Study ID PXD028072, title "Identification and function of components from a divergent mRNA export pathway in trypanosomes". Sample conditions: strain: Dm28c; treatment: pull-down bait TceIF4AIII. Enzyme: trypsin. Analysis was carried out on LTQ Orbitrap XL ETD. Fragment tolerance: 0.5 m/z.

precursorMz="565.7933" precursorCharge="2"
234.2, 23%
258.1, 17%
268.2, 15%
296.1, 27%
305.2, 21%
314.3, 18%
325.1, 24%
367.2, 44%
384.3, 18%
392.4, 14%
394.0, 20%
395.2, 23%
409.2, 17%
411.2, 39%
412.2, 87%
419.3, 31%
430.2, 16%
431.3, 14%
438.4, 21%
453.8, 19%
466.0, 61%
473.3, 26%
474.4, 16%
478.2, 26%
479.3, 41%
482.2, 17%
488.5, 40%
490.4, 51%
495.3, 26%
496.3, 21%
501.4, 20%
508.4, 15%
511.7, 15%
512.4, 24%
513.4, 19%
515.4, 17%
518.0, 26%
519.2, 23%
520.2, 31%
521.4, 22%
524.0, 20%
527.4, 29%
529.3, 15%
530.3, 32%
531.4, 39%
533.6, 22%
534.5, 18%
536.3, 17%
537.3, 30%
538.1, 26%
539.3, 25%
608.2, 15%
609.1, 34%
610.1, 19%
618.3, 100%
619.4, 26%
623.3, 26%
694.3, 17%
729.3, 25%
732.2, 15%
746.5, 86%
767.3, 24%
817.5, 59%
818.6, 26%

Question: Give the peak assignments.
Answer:
y2	234.2
y3	305.2
b3	314.3
b4-H2O	367.2
y8²⁺	409.2
y4	419.3
y9²⁺	466.0
y5-NH3	473.3
y5	490.4
b5-H2O	495.3
y10²⁺	501.4
y6	618.3
y6 isotope	619.4
y7	746.5
y8	817.5
y8 isotope	818.6

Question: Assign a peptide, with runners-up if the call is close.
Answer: EALAQQANASK
Confidence: 99%